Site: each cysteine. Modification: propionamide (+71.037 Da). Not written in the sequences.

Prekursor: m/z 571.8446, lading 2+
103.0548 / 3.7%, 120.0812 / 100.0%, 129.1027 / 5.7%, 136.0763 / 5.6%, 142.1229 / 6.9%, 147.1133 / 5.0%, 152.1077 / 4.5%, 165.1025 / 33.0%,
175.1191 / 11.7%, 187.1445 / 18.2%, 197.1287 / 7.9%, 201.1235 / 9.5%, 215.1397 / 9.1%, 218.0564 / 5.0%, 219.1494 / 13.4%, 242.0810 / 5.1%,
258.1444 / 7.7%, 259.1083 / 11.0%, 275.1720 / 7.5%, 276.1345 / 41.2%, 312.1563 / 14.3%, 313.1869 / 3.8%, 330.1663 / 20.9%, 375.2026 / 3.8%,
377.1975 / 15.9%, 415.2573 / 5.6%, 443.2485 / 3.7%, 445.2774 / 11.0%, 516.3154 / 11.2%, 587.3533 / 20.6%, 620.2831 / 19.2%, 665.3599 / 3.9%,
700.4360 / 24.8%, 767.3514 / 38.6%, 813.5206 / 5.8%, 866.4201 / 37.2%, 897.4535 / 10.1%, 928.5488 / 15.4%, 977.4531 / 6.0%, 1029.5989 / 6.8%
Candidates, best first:
#1 LTDILAAGLQK - 99%
PTMs: none
Molecular formula: C51H91N13O16
Monoisotopic mass: 1141.6707 Da
Precursor mass error: +3.5 ppm
Matched intensity: 35%
Bonds covered: 9 of 10
Neutral mass: 1141.675 Da
Fragment matches:
103.0548 / 3.7% [n/a], 120.0812 / 100.0% [n/a], 129.1027 / 5.7% [y(1)-H2O], 136.0763 / 5.6% [n/a], 142.1229 / 6.9% [n/a], 147.1133 / 5.0% [y(1)], 152.1077 / 4.5% [n/a], 165.1025 / 33.0% [n/a],
175.1191 / 11.7% [n/a], 187.1445 / 18.2% [a(2)], 197.1287 / 7.9% [b(2)-H2O], 201.1235 / 9.5% [n/a], 215.1397 / 9.1% [b(2)], 218.0564 / 5.0% [n/a], 219.1494 / 13.4% [n/a], 242.0810 / 5.1% [n/a],
258.1444 / 7.7% [y(2)-NH3], 259.1083 / 11.0% [n/a], 275.1720 / 7.5% [y(2)], 276.1345 / 41.2% [n/a], 312.1563 / 14.3% [b(3)-H2O], 313.1869 / 3.8% [int(LAAG)], 330.1663 / 20.9% [b(3)], 375.2026 / 3.8% [n/a],
377.1975 / 15.9% [n/a], 415.2573 / 5.6% [a(4)], 443.2485 / 3.7% [b(4)], 445.2774 / 11.0% [y(4)], 516.3154 / 11.2% [y(5)], 587.3533 / 20.6% [y(6)], 620.2831 / 19.2% [n/a], 665.3599 / 3.9% [n/a],
700.4360 / 24.8% [y(7)], 767.3514 / 38.6% [n/a], 813.5206 / 5.8% [y(8)], 866.4201 / 37.2% [n/a], 897.4535 / 10.1% [n/a], 928.5488 / 15.4% [y(9)], 977.4531 / 6.0% [n/a], 1029.5989 / 6.8% [y(10)]
Probably co-isolated: FQVFGADAMR (2+), giving y(1) = 175.1191; b(2) = 276.1345; b(3) = 375.2026; y(3) = 377.1975; y(6) = 620.2831; y(7) = 767.3514; y(8) = 866.4201

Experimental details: Protease used: trypsin. Acquisition was done on Q Exactive.